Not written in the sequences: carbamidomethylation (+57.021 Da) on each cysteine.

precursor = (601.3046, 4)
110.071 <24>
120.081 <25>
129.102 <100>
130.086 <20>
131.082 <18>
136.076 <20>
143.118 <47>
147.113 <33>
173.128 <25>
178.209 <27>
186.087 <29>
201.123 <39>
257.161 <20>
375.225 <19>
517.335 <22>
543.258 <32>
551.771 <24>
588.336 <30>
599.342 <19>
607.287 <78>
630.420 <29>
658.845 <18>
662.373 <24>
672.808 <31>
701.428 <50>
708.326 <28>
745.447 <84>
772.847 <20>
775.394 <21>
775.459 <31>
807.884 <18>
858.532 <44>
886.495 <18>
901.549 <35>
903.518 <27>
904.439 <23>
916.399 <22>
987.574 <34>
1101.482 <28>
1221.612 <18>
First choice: none found
Precursor neutral mass: 2401.189 Da

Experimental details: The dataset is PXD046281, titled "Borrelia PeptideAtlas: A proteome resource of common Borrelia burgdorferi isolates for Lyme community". Derived from Borreliella burgdorferi. The sample: run type: fraction series; strain: B31-5A4; extract: total proteome, high pH reversed-phase fractionation; fraction: fraction 3.